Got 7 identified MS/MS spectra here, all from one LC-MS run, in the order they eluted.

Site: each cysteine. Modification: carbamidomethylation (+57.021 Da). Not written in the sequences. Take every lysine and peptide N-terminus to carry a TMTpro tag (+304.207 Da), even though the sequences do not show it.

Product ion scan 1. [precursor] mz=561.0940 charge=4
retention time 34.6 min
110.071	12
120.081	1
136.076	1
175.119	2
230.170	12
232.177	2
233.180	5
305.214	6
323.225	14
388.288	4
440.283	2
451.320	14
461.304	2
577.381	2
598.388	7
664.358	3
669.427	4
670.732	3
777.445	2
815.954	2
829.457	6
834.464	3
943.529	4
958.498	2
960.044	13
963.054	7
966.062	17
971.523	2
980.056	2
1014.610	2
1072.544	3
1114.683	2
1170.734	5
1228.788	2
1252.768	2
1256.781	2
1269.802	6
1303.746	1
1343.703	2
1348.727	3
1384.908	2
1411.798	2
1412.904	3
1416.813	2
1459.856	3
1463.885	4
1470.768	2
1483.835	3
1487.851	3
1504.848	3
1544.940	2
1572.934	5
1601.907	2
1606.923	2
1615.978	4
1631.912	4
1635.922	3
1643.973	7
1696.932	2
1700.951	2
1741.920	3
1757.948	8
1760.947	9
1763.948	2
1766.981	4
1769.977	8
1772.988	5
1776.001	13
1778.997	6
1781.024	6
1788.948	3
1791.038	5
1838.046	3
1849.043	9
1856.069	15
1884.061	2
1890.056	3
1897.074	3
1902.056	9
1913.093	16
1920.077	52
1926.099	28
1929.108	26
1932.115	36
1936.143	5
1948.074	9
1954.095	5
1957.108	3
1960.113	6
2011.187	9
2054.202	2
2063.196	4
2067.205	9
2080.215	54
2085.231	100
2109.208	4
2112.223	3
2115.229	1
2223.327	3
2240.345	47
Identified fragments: 451.320 -> y1 | 598.388 -> y2 | 669.427 -> y3 | 829.457 -> y4 | 958.498 -> y5 | 1072.544 -> y6 | 1504.848 -> y7 | 1412.904 -> b4 | 1572.934 -> b5 | 1643.973 -> b6 | 1791.038 -> b7 | 1384.908 -> a4 | 1544.940 -> a5 | 1615.978 -> a6 | 120.081 -> immonium F | 305.214 -> cleaved tag
Candidates, best first:
1. KKNECAFK | fairly high
Chemical formula: C76[13C]28H173N17[15N]8O25S | Precursor mass error: +0.5 ppm | Share of listed intensity explained: 9% | Species: Rattus norvegicus

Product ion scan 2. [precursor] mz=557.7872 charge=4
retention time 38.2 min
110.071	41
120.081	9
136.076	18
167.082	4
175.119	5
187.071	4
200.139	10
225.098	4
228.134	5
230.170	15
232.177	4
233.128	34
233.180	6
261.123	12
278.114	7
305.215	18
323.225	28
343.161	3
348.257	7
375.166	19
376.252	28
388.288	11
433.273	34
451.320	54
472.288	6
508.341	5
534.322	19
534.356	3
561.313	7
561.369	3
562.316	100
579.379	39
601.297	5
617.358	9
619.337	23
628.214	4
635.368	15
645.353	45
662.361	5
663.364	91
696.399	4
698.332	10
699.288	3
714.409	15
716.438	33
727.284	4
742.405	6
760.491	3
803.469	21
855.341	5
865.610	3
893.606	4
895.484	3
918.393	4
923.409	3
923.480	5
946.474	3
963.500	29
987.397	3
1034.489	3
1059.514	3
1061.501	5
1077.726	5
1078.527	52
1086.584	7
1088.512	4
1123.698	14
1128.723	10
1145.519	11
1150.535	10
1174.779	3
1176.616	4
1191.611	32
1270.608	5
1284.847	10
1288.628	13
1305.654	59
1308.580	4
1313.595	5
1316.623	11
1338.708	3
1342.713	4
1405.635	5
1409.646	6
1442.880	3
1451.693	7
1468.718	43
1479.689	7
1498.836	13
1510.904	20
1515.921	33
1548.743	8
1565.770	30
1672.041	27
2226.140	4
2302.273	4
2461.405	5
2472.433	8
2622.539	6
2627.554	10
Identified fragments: 451.320 -> y1 | 579.379 -> y2 | 716.438 -> y3 | 803.469 -> y4 | 963.500 -> y5 | 1078.527 -> y6 | 1191.611 -> y7 | 1305.654 -> y8 | 1468.718 -> y9 | 1565.770 -> y10 | 376.252 -> b1 | 433.273 -> b2 | 562.316 -> b3 | 663.364 -> b4 | 923.480 -> b6 | 561.369 -> y2-H2O | 946.474 -> y5-NH3 | 1061.501 -> y6-NH3 | 1288.628 -> y8-NH3 | 1451.693 -> y9-NH3 | 1548.743 -> y10-NH3 | 645.353 -> b4-H2O | 742.405 -> b5-H2O | 348.257 -> a1 | 534.322 -> a3 | 635.368 -> a4 | 895.484 -> a6 | 187.071 -> int. GE | 200.139 -> int. NI-CO | 225.098 -> int. SH | 228.134 -> int. NI | 233.128 -> int. PY-CO | 261.123 -> int. PY | 278.114 -> int. YN | 343.161 -> int. NID | 375.166 -> int. PYN | 110.071 -> immonium H | 136.076 -> immonium Y | 305.215 -> cleaved tag
Candidates, best first:
1. AGETPYNIDCSHQK | high
Chemical formula: C83[13C]14H152N22[15N]4O31S | Precursor mass error: +0.4 ppm | Share of listed intensity explained: 67% | Species: Rattus norvegicus

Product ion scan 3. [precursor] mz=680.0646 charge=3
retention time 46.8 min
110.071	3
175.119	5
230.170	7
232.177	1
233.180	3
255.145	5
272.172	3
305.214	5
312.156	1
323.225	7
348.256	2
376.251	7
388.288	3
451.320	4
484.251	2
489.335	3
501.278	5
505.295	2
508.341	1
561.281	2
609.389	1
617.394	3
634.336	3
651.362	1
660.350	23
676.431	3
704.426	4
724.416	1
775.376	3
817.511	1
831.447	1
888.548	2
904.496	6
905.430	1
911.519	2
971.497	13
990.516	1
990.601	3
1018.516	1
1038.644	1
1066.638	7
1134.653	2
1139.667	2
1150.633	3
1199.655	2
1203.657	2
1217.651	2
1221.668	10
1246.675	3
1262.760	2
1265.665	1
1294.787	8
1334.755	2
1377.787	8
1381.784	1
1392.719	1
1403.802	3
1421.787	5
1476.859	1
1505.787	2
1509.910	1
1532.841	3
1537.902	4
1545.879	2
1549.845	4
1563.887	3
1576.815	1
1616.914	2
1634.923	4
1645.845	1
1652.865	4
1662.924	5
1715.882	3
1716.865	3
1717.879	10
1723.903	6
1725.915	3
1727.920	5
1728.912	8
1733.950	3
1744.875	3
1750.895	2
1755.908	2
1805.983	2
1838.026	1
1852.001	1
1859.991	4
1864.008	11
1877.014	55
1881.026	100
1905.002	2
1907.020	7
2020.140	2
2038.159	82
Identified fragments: 175.119 -> y1 | 501.278 -> y4 | 990.601 -> y6 | 1150.633 -> y7 | 1221.668 -> y8 | 1334.755 -> y9 | 1421.787 -> y10 | 1549.845 -> y11 | 1662.924 -> y12 | 376.251 -> b1 | 489.335 -> b2 | 617.394 -> b3 | 704.426 -> b4 | 817.511 -> b5 | 888.548 -> b6 | 1537.902 -> b9 | 484.251 -> y4-NH3 | 1203.657 -> y8-H2O | 348.256 -> a1 | 676.431 -> a4 | 1509.910 -> a9 | 2038.159 -> parent | 305.214 -> cleaved tag
Candidates, best first:
1. ALQSLACGKPTQR | fairly high
Chemical formula: C75[13C]14H154N22[15N]4O25S | Precursor mass error: +3.4 ppm | Share of listed intensity explained: 29% | Species: Rattus norvegicus

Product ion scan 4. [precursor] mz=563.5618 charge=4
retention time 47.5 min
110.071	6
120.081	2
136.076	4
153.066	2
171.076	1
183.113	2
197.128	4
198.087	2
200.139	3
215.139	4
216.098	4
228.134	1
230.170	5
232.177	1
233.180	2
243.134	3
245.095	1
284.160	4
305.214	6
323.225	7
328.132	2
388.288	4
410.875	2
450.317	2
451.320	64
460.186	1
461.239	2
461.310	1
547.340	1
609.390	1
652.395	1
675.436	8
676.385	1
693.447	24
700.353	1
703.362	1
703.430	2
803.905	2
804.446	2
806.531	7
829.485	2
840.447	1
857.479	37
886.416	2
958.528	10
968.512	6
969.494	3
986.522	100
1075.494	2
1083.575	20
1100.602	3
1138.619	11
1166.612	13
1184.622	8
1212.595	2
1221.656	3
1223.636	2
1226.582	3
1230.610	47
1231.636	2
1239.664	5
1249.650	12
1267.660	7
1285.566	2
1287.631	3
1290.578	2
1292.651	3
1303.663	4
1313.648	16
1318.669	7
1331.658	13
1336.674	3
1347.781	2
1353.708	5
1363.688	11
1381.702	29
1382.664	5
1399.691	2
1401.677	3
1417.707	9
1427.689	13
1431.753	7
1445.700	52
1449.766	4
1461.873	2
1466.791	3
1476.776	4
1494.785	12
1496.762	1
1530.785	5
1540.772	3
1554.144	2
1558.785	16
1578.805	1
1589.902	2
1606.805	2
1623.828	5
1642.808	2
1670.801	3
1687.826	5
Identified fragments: 451.320 -> y1 | 693.447 -> y3 | 806.531 -> y4 | 857.479 -> b5 | 986.522 -> b6 | 1083.575 -> b7 | 1230.610 -> b8 | 1331.658 -> b9 | 1445.700 -> b10 | 1558.785 -> b11 | 1687.826 -> b12 | 675.436 -> y3-H2O | 840.447 -> b5-NH3 | 968.512 -> b6-H2O | 969.494 -> b6-NH3 | 1166.612 -> b8-CH4SO | 1212.595 -> b8-H2O | 1267.660 -> b9-CH4SO | 1313.648 -> b9-H2O | 1381.702 -> b10-CH4SO | 1427.689 -> b10-H2O | 1494.785 -> b11-CH4SO | 1540.772 -> b11-H2O | 1623.828 -> b12-CH4SO | 1670.801 -> b12-NH3 | 829.485 -> a5 | 958.528 -> a6 | 1303.663 -> a9 | 1417.707 -> a10 | 1530.785 -> a11 | 198.087 -> int. TN-H2O | 200.139 -> int. NL-CO | 215.139 -> int. LE-CO | 216.098 -> int. TN | 228.134 -> int. NL | 243.134 -> int. LE | 245.095 -> int. PM[Oxidation] | 460.186 -> int. PM[Oxidation]TN | 305.214 -> cleaved tag
Candidates, best first:
1. RPSPDEPM[Oxidation]TNLELK | high
Chemical formula: C85[13C]14H165N21[15N]4O31S | Precursor mass error: +0.3 ppm | Share of listed intensity explained: 74% | Species: Rattus norvegicus

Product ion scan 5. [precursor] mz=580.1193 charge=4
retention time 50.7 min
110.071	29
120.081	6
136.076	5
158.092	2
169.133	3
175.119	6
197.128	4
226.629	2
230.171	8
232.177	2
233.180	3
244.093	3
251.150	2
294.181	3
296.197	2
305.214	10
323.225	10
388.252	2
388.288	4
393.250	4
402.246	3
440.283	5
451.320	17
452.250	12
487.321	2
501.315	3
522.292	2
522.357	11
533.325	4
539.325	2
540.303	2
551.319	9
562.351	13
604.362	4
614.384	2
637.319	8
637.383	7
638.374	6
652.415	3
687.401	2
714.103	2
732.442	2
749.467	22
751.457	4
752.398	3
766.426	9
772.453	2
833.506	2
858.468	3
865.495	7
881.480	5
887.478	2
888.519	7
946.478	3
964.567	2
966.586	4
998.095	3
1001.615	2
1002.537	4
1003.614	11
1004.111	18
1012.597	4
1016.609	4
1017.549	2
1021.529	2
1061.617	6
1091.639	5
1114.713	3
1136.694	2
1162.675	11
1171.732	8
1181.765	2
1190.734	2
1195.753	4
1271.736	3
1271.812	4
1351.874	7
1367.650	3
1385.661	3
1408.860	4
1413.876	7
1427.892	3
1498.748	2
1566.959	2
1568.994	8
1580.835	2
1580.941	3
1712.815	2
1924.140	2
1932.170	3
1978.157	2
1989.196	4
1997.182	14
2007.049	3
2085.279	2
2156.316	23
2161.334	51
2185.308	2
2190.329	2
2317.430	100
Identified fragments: 175.119 -> y1 | 652.415 -> y6 | 749.467 -> y7 | 1181.765 -> y8 | 1351.874 -> y10 | 1580.941 -> y13 | 966.586 -> b4 | 1136.694 -> b6 | 1568.994 -> b7 | 158.092 -> y1-NH3 | 732.442 -> y7-NH3 | 305.214 -> cleaved tag
Candidates, best first:
1. KGGDGLKPPPIIGR | fairly high
Chemical formula: C87[13C]21H184N22[15N]6O26 | Precursor mass error: +0.8 ppm | Share of listed intensity explained: 11% | Species: Rattus norvegicus

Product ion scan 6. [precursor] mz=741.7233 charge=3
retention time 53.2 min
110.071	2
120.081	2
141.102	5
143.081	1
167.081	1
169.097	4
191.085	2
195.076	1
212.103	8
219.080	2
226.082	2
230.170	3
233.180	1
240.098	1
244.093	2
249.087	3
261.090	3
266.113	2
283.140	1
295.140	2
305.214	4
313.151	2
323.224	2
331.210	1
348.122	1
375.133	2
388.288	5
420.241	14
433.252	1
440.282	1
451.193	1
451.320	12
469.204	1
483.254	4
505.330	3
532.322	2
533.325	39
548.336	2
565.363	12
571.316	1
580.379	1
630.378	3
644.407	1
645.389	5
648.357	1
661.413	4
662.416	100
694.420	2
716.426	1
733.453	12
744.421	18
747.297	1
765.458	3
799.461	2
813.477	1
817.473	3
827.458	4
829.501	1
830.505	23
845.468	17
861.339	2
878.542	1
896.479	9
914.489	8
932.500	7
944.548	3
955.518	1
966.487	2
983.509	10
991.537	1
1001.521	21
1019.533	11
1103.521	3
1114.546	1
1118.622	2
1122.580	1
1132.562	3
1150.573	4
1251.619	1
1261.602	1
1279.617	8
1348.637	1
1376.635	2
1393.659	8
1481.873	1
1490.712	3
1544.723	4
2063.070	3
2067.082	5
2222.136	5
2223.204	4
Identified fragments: 451.320 -> y1 | 565.363 -> y2 | 662.416 -> y3 | 733.453 -> y4 | 830.505 -> y5 | 944.548 -> y6 | 420.241 -> b1 | 533.325 -> b2 | 630.378 -> b3 | 744.421 -> b4 | 845.468 -> b5 | 932.500 -> b6 | 1019.533 -> b7 | 1150.573 -> b8 | 1279.617 -> b9 | 1393.659 -> b10 | 1490.712 -> b11 | 548.336 -> y2-NH3 | 644.407 -> y3-H2O | 645.389 -> y3-NH3 | 716.426 -> y4-NH3 | 813.477 -> y5-NH3 | 827.458 -> b5-H2O | 914.489 -> b6-H2O | 1001.521 -> b7-H2O | 1132.562 -> b8-H2O | 1261.602 -> b9-H2O | 1376.635 -> b10-NH3 | 1544.723 -> b12-NH3 | 505.330 -> a2 | 817.473 -> a5 | 991.537 -> a7 | 1122.580 -> a8 | 1251.619 -> a9 | 141.102 -> int. PA-CO | 169.097 -> int. PA | 191.085 -> int. SM-CO | 212.103 -> int. PN | 219.080 -> int. SM | 226.082 -> int. EN-H2O | 244.093 -> int. EN | 261.090 -> int. ME | 283.140 -> int. NPA | 295.140 -> int. PNT-H2O | 313.151 -> int. PNT | 348.122 -> int. SME | 375.133 -> int. MEN | 305.214 -> cleaved tag
Candidates, best first:
1. DIPNTSSMENPAPNK | high
Chemical formula: C82[13C]14H157N21[15N]4O32S | Precursor mass error: -0.8 ppm | Share of listed intensity explained: 79% | Species: Rattus norvegicus

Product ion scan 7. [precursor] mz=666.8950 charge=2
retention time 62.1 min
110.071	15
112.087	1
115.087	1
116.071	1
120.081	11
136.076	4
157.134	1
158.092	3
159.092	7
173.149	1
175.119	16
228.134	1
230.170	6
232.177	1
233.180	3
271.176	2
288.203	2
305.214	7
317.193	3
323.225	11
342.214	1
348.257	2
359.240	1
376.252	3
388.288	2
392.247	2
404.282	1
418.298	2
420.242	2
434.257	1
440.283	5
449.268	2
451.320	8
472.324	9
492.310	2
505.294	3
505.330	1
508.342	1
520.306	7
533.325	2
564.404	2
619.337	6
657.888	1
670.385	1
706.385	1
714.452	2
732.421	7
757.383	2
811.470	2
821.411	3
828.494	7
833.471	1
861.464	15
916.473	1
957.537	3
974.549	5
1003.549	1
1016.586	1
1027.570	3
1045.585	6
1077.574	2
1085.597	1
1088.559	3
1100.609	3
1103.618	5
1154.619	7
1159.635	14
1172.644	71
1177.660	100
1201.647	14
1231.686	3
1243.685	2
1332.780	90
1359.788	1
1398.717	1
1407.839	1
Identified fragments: 175.119 -> y1 | 288.203 -> y2 | 359.240 -> y3 | 472.324 -> y4 | 714.452 -> y6 | 828.494 -> y7 | 957.537 -> y8 | 376.252 -> b1 | 505.294 -> b2 | 619.337 -> b3 | 732.421 -> b4 | 861.464 -> b5 | 974.549 -> b6 | 1045.585 -> b7 | 158.092 -> y1-NH3 | 271.176 -> y2-NH3 | 342.214 -> y3-NH3 | 811.470 -> y7-NH3 | 1027.570 -> b7-H2O | 348.257 -> a1 | 833.471 -> a5 | 657.888 -> parent-H2O^2 | 1332.780 -> parent | 112.087 -> immonium R-NH3 | 305.214 -> cleaved tag
Candidates, best first:
1. AENLELAIR | high
Chemical formula: C52[13C]7H102N14[15N]2O18 | Precursor mass error: +1.6 ppm | Share of listed intensity explained: 36%

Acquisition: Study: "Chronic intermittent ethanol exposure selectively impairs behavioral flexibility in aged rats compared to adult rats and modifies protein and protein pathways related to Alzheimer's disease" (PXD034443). Sampled organism(s): Rattus norvegicus. Experimental condition: material: hippocampus; time: young adult (8 weeks old at start); tmt mix: ethanol gavage and water gavage rats; fraction: 20. The protein sample was treated with trypsin for digestion. Source instrument: Q Exactive HF.